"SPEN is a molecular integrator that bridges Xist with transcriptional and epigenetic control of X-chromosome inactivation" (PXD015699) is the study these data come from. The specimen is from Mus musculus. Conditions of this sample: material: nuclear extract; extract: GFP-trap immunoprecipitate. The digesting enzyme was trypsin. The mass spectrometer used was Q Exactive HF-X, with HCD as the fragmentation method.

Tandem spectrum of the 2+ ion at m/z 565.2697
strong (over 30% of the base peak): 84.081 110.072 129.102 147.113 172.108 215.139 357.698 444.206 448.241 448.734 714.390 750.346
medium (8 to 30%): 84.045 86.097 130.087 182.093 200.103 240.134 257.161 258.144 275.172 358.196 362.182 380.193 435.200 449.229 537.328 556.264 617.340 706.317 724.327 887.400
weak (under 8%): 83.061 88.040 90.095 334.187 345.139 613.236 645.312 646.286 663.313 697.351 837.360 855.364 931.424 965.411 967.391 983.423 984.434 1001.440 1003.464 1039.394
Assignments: y1 = 147.113; y2 = 275.172; y5 = 663.313; y6 = 750.346; y7 = 887.400; y7^2 = 444.206; b3 = 380.193; b6 = 724.327; b7 = 855.364; b8 = 983.423; y1-18 = 129.102; y1-17 = 130.087; y2-18 = 257.161; y2-17 = 258.144; y5-17 = 646.286; y7-18^2 = 435.200; b3-18 = 362.182; b6-18 = 706.317; b7-18 = 837.360; b8-18 = 965.411; a2 = 215.139; prec-18^2 = 556.264; internal-SQE = 345.139; immonium E-18 = 84.045; immonium K-17 = 84.081; immonium L/I = 86.097; immonium H = 110.072; b8 isotope = 984.434
Assignment: ELHSQEMQK, 99%
PTMs: none
Elemental formula: C46H76N14O17S
Monoisotopic mass: 1128.5234 Da
Precursor error: +1.3 ppm
Bonds covered: 6 of 8
Protein match: Splicing factor, proline- and glutamine-rich (Sfpq, Q8VIJ6)
Residues: 543-551
Organism: Mus musculus
Measured neutral mass: 1128.525 Da
Specificity: one end was not made by the enzyme